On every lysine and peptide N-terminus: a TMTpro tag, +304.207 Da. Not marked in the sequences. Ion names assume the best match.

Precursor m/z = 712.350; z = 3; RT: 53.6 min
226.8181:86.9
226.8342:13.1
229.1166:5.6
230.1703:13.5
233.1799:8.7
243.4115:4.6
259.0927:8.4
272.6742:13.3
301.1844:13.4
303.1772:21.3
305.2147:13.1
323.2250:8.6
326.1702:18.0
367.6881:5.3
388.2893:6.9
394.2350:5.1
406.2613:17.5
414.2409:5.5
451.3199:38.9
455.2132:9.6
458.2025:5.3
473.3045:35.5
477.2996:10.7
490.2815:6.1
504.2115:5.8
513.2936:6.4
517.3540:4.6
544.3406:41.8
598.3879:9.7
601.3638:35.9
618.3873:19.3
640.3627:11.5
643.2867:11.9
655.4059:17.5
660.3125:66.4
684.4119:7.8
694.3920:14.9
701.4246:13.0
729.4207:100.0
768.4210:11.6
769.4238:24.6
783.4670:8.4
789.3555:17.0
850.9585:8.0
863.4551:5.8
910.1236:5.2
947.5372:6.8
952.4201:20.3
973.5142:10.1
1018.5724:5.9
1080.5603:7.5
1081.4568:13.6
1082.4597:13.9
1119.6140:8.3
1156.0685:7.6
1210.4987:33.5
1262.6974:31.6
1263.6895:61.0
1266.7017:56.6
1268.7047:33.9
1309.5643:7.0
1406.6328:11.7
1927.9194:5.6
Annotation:
mz,ion
303.1772,y2 +QR
660.3125,y5 +PME
789.3555,y6 +E
952.4201,y7 +Y
1081.4568,y8 +E
1210.4987,y9 +E
1309.5643,y10 +V
1406.6328,y11 +P
473.3045,b2 +PA
544.3406,b3 +A
601.3638,b4 +G
729.4207,b5 +Q
643.2867,y5-17
701.4246,a5
326.1702,internal-PVE
455.2132,internal-PVEE
305.2147,whole tag
1082.4597,y8 iso1
Assignment: PAAGQPVEEYEPMEQR
Match confidence: 99%
Mods: only the fixed ones | Share of listed intensity explained: 42% | Cleavages seen: 11 of 15 | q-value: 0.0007 | Residues whose order the peaks leave open: P1-A2, P12-E14, Q15-R16

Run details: The enzyme used for digestion was trypsin. Mass spectrometer used: Orbitrap Fusion Lumos.